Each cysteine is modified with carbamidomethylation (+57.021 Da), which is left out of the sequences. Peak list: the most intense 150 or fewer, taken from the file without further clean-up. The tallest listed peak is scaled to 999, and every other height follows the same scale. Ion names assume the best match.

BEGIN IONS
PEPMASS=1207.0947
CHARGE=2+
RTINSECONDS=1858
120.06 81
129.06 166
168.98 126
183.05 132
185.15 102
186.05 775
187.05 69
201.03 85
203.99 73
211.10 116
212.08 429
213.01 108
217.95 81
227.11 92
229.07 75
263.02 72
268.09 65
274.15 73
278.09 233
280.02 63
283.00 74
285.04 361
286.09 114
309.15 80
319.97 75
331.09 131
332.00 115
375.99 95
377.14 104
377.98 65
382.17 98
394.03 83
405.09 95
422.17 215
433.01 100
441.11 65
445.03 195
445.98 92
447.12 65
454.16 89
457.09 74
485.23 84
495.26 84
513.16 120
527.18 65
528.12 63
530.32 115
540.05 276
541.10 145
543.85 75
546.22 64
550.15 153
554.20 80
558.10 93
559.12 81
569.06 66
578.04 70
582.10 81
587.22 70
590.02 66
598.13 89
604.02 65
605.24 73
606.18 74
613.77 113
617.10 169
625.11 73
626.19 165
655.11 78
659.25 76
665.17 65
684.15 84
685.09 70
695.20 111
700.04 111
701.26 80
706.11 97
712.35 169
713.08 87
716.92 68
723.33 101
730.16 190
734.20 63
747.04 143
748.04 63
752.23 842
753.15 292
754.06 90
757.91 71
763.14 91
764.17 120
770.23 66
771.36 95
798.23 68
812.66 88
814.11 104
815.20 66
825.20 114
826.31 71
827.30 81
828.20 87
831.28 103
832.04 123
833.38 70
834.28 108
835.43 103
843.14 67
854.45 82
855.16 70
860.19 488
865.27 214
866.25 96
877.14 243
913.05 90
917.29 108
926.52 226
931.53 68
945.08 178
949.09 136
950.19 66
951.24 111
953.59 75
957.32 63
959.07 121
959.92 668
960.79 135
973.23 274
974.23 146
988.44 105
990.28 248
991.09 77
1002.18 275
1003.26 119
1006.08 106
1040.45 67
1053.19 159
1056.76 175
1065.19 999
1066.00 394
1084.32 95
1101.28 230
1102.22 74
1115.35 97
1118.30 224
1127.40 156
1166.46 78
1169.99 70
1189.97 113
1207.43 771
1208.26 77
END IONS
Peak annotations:
ion	m/z
y2 +MK	278.09
y3 +V	377.14
y4 +Y	540.05
y5 +D	655.11
y6 +P	752.23
y7 +L	865.27
y8 +H	1002.18
y9 +V	1101.28
y11++ +SE	659.25
y14++ +QDF	854.45
y16++ +PI	959.92
y18++ +PN	1065.19
b2 +GQ	186.05
b3 +V	285.04
b4 +P	382.17
b7 +NPI	706.11
b8 +Q	834.28
y6-H2O	734.20
b2-NH3	168.98
b3-NH3	268.09
b11-NH3	1166.46
F immonium	120.06
y6 isotope	753.15
y7 isotope	866.25
y8 isotope	1003.26
y9 isotope	1102.22
Suggested sequence: GQVPNPIQDFSEVHLPDYVMK (prob. 0.99)
Modifications: none
Formula: C109H165N27O33S
Calculated mass: 2412.1784 Da
Precursor mass error: -1.5 ppm
Explained intensity: 31%
Bonds covered: 15 of 20
Source protein: ATP-dependent RNA helicase p62 (Rm62, P19109)
Position in protein: 274-294
Species: Drosophila melanogaster
Residues whose order the peaks leave open: G1-Q2, P6-I7, D9-F10, S11-E12, M20-K21

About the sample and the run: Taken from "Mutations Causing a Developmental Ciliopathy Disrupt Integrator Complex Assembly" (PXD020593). Species listed for the study: Drosophila melanogaster and Homo sapiens. The sample: strain: S2. The sample was digested using trypsin. MS used: Orbitrap Fusion. Expect fragment mass errors of up to 0.5 m/z.